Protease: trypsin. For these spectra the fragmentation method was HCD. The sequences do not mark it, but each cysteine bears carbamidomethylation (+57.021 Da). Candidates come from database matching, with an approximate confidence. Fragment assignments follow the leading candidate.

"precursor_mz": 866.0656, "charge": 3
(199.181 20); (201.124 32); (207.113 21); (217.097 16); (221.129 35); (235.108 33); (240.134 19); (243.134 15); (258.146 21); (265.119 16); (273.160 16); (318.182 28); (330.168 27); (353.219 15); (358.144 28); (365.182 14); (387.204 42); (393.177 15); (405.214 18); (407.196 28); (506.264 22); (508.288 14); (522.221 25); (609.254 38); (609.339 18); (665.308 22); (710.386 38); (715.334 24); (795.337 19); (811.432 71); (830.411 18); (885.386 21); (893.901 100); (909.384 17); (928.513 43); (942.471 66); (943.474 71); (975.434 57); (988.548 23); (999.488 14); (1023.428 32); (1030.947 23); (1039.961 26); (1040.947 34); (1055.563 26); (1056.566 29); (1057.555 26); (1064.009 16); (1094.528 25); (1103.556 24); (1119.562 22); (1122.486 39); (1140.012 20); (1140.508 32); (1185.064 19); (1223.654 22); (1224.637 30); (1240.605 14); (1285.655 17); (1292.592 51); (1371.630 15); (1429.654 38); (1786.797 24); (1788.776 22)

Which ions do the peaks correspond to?
y2-H2O = 258.15, b3 = 318.18, internal-SIE = 330.17, internal-PME = 358.14, b4-H2O = 387.20, b4 = 405.21, y3 = 407.20, y4 = 522.22, y5 = 609.25, internal-PMEHGI = 665.31, y12++ = 715.33, y6 = 795.34, y15-NH3++ = 885.39, y15++ = 893.90, y7 = 909.38, y16++ = 975.43, y8 = 1023.43, y17-H2O++ = 1030.95, y17++ = 1039.96, y9 = 1122.49, y19++ = 1140.01, y19++ isotope = 1140.51, y11 = 1292.59, y12 = 1429.65, y15 = 1786.80

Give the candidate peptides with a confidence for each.
* GLFSIEYPMEHGIVNNWSDMEK [0.99]